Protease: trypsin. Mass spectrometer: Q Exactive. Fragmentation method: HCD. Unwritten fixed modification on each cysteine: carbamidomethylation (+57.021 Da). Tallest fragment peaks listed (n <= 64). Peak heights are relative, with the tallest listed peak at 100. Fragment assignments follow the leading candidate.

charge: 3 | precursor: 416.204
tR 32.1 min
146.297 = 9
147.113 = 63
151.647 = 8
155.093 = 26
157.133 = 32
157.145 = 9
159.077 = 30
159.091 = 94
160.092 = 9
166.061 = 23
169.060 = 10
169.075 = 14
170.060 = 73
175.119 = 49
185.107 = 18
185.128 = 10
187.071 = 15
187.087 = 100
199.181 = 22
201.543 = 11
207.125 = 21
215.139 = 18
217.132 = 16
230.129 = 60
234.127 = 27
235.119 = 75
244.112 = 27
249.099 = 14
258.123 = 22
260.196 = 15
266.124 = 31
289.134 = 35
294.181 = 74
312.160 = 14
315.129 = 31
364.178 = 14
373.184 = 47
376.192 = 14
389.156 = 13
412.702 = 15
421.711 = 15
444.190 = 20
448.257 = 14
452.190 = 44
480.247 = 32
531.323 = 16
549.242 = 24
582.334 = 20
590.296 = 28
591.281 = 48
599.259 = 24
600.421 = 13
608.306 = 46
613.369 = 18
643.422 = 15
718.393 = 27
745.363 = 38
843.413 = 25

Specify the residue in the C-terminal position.
K (lysine).

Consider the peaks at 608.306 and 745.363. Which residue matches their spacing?
Delta = 137.057; match: histidine (H) (residue mass 137.059).

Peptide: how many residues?
The peptide is 10 residues long.

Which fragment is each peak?
147.113 is y1 | 294.181 is y2 | 480.247 is y4 | 608.306 is y5 | 745.363 is y6 | 373.184 is y6^2 | 421.711 is y7^2 | 258.123 is b2 | 412.702 is b7^2 | 590.296 is y5-H2O | 591.281 is y5-NH3 | 364.178 is y6-H2O^2 | 230.129 is a2 | 315.129 is int. QGE | 452.190 is int. HQGE | 549.242 is int. PHQGE | 159.091 is W immonium | 160.092 is W immonium M+1

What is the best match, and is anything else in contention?
1) AWFPHQGEFK | 99%

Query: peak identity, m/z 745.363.
m/z 745.363 is assigned as y6, that is, the last 6 residues (HQGEFK), charge 1+.

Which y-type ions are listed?
y1, y2, y4, y5, y6 and y7.

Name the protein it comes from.
Serine--tRNA ligase, cytoplasmic (MMYC01_200713, A0A175WDN5), residues 346 to 355.

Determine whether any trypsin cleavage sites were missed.
Missed sites: 0.